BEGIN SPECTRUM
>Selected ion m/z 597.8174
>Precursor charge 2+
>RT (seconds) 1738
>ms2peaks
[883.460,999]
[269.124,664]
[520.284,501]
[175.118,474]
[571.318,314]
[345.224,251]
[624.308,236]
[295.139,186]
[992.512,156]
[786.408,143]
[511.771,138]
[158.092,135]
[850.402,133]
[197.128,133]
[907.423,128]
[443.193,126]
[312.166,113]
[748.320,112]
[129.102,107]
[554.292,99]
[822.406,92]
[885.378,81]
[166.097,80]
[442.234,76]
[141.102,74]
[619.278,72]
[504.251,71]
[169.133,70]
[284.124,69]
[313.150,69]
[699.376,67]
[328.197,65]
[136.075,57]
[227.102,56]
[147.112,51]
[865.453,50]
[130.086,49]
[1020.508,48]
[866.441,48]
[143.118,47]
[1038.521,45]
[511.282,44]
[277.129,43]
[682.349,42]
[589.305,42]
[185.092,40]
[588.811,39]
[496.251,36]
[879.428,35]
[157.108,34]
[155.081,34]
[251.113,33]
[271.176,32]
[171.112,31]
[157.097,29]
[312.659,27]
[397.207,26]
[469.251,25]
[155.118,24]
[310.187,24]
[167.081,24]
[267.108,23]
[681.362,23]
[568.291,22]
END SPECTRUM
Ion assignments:
y1 +R	175.118
y3 +GL	345.224
y5 +PE	571.318
y6 +Q	699.376
y7 +S	786.408
y8 +P	883.460
y8^2	442.234
y9^2 +R	520.284
b2 +[+26.0157]-ER	312.166
b4 +PS	496.251
b5 +Q	624.308
b5^2	312.659
b7 +PE	850.402
b8 +G	907.423
b9 +L	1020.508
y1-H2O	157.108
y1-NH3	158.092
y2-NH3	271.176
y3-NH3	328.197
y5-NH3	554.292
y6-H2O	681.362
y6-NH3	682.349
y8-H2O	865.453
y8-NH3	866.441
y9-H2O^2	511.282
y9-NH3^2	511.771
b2-NH3	295.139
a7	822.406
a8	879.428
a9	992.512
parent-H2O^2	588.811
parent-NH3^2	589.305
internal GL-CO	143.118
internal PS-CO	157.097
internal PS-H2O	167.081
internal GL	171.112
internal PS	185.092
internal PE	227.102
internal PEG	284.124
internal PSQ	313.150
internal PEGL	397.207
internal RPSQ	469.251
Possible peptides:
1) [+26.0157]-ERPSQPEGLR (medium, 80%)
2) something unlisted (very low, 20%)
Observed mass: 1193.620 Da

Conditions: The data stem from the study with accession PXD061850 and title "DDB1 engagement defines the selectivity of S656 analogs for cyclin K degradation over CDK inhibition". Source species: Homo sapiens. Conditions of this sample: strain: OCI-AML5; material: cells. Enzyme: trypsin. Fragment spectra were generated by HCD and measured on Q Exactive HF.